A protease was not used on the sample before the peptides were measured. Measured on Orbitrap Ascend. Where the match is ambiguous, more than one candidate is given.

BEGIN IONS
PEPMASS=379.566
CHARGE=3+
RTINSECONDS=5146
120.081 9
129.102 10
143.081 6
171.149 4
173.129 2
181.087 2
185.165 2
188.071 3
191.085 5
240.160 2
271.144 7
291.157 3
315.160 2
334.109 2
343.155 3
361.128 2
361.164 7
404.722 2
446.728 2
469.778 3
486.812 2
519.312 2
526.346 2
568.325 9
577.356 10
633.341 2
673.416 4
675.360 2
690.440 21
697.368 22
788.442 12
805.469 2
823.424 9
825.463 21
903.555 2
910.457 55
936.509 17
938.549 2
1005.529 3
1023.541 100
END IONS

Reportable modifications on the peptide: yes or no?
Modifications to report: none.

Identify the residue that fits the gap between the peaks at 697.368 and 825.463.
The distance between the peaks is 128.095, which fits the residue mass of lysine (K), 128.095.

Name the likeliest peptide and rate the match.
VVLKEVRFF, probability 99%

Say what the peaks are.
120.081 = imm. F, 171.149 = a2, 404.722 = y6-17^2, 469.778 = y7^2, 519.312 = y8^2, 568.325 = y4, 697.368 = y5, 825.463 = y6, 938.549 = y7

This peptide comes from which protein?
Carbohydrate sulfotransferase 6 (CHST6, Q9GZX3), residues 171 to 179; number of other genes with the same peptide: 2.

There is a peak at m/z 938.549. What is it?
The signal at m/z 938.549 is annotated y7: the last 7 residues (LKEVRFF), charge 1+.

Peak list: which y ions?
y4, y5, y6, y7 and y8.